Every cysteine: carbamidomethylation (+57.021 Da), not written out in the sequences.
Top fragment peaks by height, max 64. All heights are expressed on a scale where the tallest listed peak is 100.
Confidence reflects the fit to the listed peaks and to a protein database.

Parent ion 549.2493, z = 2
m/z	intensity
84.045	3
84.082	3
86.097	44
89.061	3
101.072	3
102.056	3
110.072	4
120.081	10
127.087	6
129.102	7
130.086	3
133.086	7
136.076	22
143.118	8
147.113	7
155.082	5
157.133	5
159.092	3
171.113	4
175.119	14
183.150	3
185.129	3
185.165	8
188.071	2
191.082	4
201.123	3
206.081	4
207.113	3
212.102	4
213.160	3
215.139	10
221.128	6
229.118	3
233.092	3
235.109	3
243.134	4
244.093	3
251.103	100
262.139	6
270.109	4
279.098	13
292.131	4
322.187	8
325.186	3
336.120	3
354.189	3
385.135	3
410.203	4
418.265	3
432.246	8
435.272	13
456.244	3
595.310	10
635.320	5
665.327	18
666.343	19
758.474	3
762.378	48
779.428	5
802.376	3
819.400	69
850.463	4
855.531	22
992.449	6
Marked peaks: 86.097 -> immonium L/I, 120.081 -> immonium F, 127.087 -> internal GP-CO, 136.076 -> immonium Y, 155.082 -> internal GP, 175.119 -> y1, 201.123 -> internal DI-CO, 229.118 -> internal DI, 251.103 -> a2, 270.109 -> internal GPD, 279.098 -> b2, 322.187 -> y2, 336.120 -> b3, 385.135 -> internal GPDD, 410.203 -> y7²⁺, 435.272 -> y3, 665.327 -> y5, 762.378 -> y6, 802.376 -> y7-NH3, 819.400 -> y7
Possible sequences: {"DYGPDDIFR": "very high, 99%"}
Molecular formula: C49H68N12O17
Theoretical neutral mass: 1096.4825 Da
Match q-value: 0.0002
Protein: Glucosidase 2 subunit beta (SMACR_03320, A0A8S9A274)
Location: 428-436
Organism: Sordaria macrospora

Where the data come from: Organism(s): Sordaria macrospora. Sample details: material: mycelium; medium: biomalt maize medium (BMM), liquid; time: 3 days growth; extract: anti-TagRFP-T pulldown, in-gel tryptic digest. Protein cleavage by trypsin. The instrument in this experiment was Q Exactive HF. The peak lists were processed by MaxQuant, which moves fragments of known charge to their 1+ m/z.